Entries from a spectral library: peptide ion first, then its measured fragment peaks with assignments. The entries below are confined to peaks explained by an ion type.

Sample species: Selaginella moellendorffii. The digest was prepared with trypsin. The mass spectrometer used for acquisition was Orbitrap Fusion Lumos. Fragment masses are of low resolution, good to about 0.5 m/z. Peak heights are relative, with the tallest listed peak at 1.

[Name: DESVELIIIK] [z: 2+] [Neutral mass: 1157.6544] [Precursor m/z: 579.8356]
Peak	m/z	相対強度	帰属
1	217.17	0.071	a2
2	245.15	0.160	b2
3	314.18	0.066	b3-H2O
4	332.24	0.061	b3
5	373.42	0.162	y3
6	413.27	0.219	b4-H2O
7	431.30	0.056	b4
8	458.19	0.085	y8²⁺
9	486.50	0.170	y4
10	487.54	0.056	y4 isotope
11	560.40	0.088	b5
12	571.17	1.000	p-H2O²⁺
13	599.60	0.109	y5
14	600.54	0.057	y5 isotope
15	673.43	0.163	b6
16	728.70	0.609	y6
17	729.67	0.224	y6 isotope
18	786.57	0.196	b7
19	787.61	0.075	b7 isotope
20	827.71	0.267	y7
21	828.73	0.108	y7 isotope
22	881.67	0.048	b8-H2O
23	896.81	0.050	y8-H2O
24	899.71	0.112	b8
25	900.70	0.063	b8 isotope
26	914.83	0.849	y8
27	915.78	0.513	y8 isotope
28	1012.82	0.149	b9
29	1013.81	0.057	b9 isotope
Chance of being right: 99%

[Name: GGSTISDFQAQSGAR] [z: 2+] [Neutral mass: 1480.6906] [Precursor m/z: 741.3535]
Peak	m/z	相対強度	帰属
1	390.29	0.111	y4
2	503.34	0.106	b6
3	518.40	0.128	y5
4	589.57	0.234	y6
5	590.57	0.101	y6 isotope
6	618.49	0.085	b7
7	704.32	0.079	y14-H2O²⁺
8	717.49	0.292	y7
9	732.68	0.781	p-H2O²⁺
10	864.65	0.204	y8
11	875.54	0.103	b9-H2O
12	893.70	0.102	b9
13	979.69	0.374	y9
14	980.70	0.112	y9 isotope
15	1066.69	1.000	y10
16	1067.81	0.464	y10 isotope
17	1074.68	0.103	b11-H2O
18	1179.88	0.161	y11 or b12
Chance of being right: 99%

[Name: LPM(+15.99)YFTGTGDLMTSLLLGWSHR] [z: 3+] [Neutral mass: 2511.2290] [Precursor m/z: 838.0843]
Peak	m/z	相対強度	帰属
1	585.48	0.168	y4
2	642.50	0.497	y5
3	643.49	0.198	y5 isotope
4	755.65	0.284	y6
5	756.70	0.173	y6 isotope
6	793.67	0.148	y14²⁺
7	800.82	1.000	y21³⁺
8	826.70	0.265	b7
9	827.69	0.119	b7 isotope
10	868.72	0.244	y7
11	869.70	0.112	y7 isotope
12	872.86	0.295	y16²⁺
13	879.76	0.150	b16²⁺
14	923.41	0.659	y17²⁺
15	996.97	0.516	y18²⁺
16	1078.50	0.885	y19²⁺
17	1152.01	0.267	y20²⁺
18	1169.93	0.145	y10 or b21²⁺
19	1212.85	0.169	b11
20	1214.01	0.103	b11 isotope
Chance of being right: 95%

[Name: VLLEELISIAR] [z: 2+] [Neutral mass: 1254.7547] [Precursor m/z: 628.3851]
Peak	m/z	相対強度	帰属
1	213.19	0.099	b2
2	246.22	0.094	y2
3	326.33	0.074	b3
4	359.34	0.254	y3
5	446.41	1.000	y4
6	447.41	0.139	y4 isotope
7	455.39	0.125	b4
8	513.55	0.127	y9-H2O²⁺
9	522.64	0.323	y9²⁺
10	559.55	0.547	y5
11	560.48	0.118	y5 isotope
12	566.49	0.044	b5-H2O
13	579.16	0.069	y10²⁺
14	584.42	0.191	b5
15	619.67	0.177	p-H2O²⁺
16	672.60	0.332	y6
17	673.66	0.106	y6 isotope
18	679.60	0.060	b6-H2O
19	697.63	0.499	b6
20	698.65	0.127	b6 isotope
21	801.66	0.441	y7
22	802.72	0.157	y7 isotope
23	810.72	0.720	b7
24	811.75	0.306	b7 isotope
25	879.68	0.186	b8-H2O
26	880.67	0.079	b8-H2O isotope
27	897.78	0.182	b8
28	898.81	0.058	b8 isotope
29	930.77	0.548	y8
30	931.72	0.240	y8 isotope
31	992.84	0.169	b9-H2O
32	993.83	0.075	b9-H2O isotope
33	1010.91	0.049	b9
34	1043.85	0.857	y9
35	1044.82	0.380	y9 isotope
36	1063.80	0.134	b10-H2O
37	1064.87	0.094	b10-H2O isotope
38	1081.85	0.106	b10
39	1082.88	0.051	b10 isotope
Chance of being right: 99%

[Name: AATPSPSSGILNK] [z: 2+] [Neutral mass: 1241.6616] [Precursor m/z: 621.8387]
Peak	m/z	相対強度	帰属
1	500.53	0.362	y10²⁺
2	542.11	0.092	y11-H2O²⁺
3	551.03	0.210	y11²⁺
4	612.25	0.196	b7
5	613.18	1.000	p-H2O²⁺
6	815.67	0.046	y8
7	816.70	0.029	y8 isotope
8	999.74	0.133	y10
9	1000.81	0.065	y10 isotope
Chance of being right: 99%